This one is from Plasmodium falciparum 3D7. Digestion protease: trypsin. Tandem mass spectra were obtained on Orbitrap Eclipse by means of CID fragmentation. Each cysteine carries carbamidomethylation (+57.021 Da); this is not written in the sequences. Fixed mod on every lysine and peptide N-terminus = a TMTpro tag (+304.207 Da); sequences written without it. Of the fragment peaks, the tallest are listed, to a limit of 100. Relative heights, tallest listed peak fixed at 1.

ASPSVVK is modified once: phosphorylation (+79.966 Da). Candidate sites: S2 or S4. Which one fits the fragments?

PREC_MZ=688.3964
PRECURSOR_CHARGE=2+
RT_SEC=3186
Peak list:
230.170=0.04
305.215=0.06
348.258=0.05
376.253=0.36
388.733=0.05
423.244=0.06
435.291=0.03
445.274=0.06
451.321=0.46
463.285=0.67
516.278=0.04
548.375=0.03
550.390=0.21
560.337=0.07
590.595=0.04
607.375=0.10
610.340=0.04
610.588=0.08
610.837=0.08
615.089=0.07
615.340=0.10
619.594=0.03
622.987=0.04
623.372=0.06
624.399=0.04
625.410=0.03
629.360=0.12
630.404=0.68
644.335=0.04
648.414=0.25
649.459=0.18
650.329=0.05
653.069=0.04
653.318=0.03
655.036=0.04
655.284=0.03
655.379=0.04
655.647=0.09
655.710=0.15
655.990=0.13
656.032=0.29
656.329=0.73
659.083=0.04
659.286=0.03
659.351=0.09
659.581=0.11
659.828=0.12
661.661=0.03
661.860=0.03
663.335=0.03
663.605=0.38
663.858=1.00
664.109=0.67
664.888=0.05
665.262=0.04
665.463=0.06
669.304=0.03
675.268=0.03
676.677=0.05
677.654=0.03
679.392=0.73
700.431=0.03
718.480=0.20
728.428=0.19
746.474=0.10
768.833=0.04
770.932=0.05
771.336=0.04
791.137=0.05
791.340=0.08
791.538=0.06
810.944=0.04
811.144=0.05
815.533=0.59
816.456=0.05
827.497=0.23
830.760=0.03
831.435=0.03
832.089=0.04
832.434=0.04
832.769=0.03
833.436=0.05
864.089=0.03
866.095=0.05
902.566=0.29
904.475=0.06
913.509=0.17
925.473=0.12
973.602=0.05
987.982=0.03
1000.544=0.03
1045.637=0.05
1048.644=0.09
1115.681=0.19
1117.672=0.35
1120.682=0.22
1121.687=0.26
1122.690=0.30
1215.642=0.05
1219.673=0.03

Ion evidence (b2 at 463.285, b3 at 560.337 and y5 at 913.509) fits S4, not S2. S4 carries the modification: ASPS(ph)VVK.

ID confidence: 0.99
Fragment assignments: 305.215 = tag ion, 348.258 = a1, 376.253 = b1, 435.291 = a2, 445.274 = b2-H2O, 451.321 = y1, 463.285 = b2, 550.390 = y2, 560.337 = b3, 629.360 = b4-H3PO4, 649.459 = y3, 679.392 = precursor-H2O²⁺, 718.480 = y4-H3PO4, 728.428 = b5-H3PO4, 815.533 = y5-H3PO4, 816.456 = y4, 827.497 = b6-H3PO4, 902.566 = y6-H3PO4, 913.509 = y5, 925.473 = b6, 1000.544 = y6